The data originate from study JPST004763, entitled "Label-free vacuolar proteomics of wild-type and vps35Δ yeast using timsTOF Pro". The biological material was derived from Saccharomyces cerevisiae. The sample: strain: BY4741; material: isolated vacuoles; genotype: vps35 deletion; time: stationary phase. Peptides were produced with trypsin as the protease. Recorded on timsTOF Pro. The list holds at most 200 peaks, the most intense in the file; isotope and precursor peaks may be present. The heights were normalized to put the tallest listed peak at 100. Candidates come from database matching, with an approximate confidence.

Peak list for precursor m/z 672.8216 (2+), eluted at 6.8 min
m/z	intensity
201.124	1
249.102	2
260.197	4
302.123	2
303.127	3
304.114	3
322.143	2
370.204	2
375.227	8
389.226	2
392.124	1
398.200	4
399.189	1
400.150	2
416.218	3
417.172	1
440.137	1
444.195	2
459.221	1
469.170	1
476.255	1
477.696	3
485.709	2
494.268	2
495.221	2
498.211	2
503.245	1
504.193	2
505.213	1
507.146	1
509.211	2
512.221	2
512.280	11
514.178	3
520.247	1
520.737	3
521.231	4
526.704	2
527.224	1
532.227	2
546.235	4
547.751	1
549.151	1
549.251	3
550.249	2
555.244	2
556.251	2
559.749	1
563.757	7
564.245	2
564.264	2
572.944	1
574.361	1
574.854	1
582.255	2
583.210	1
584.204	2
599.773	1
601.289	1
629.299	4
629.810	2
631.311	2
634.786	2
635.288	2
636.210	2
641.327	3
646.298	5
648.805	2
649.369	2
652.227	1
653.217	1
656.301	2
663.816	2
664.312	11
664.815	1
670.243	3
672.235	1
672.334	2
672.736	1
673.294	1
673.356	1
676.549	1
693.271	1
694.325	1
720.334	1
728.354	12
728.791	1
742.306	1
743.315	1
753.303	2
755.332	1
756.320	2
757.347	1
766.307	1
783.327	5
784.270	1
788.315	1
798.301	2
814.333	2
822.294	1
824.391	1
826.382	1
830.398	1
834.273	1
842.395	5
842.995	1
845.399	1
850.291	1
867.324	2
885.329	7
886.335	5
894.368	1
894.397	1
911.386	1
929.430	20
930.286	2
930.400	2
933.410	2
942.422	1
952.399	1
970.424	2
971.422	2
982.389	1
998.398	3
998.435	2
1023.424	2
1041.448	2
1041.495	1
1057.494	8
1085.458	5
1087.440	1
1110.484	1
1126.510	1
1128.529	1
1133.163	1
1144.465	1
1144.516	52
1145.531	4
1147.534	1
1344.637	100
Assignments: 260.197 (y2+), 375.227 (y3+), 512.280 (y4+), 641.327 (y5+), 728.354 (y6+), 842.395 (y7+), 929.430 (y8+), 1057.494 (y9+), 1144.516 (y10+), 629.299 (y11++), 201.124 (b2+), 416.218 (b4+), 503.245 (b5+), 970.424 (b9+), 485.709 (b9++), 1085.458 (b10+), 599.773 (b11++), 494.268 (y4-H2O+), 824.391 (y7-H2O+), 520.247 (y9-H2O++), 520.737 (y9-NH3++), 1126.510 (y10-H2O+), 563.757 (y10-H2O++), 564.245 (y10-NH3++), 398.200 (b4-H2O+), 399.189 (b4-NH3+), 952.399 (b9-H2O+), 942.422 (a9+), 663.816 (parent-H2O++), 664.312 (parent-NH3++), 1344.637 (parent+), 417.172 (int. SQSN), 469.170 (int. SEHD), 495.221 (int. EHDI), 564.264 (y10-H2O++ iso1), 664.815 (parent-NH3++ iso1), 971.422 (b9+ iso1)
Plausible peptides:
1. SISQSNSEHDIK: 99%
Intensity explained: 62%
Cleavages seen: 11 of 11
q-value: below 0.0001
Source protein: Benzil reductase ((S)-benzoin forming) IRC24 (IRC24, P40580)
Residues: 95-106
Organism: Saccharomyces cerevisiae
Precursor neutral mass: 1343.629 Da
Residues the ladder does not order: none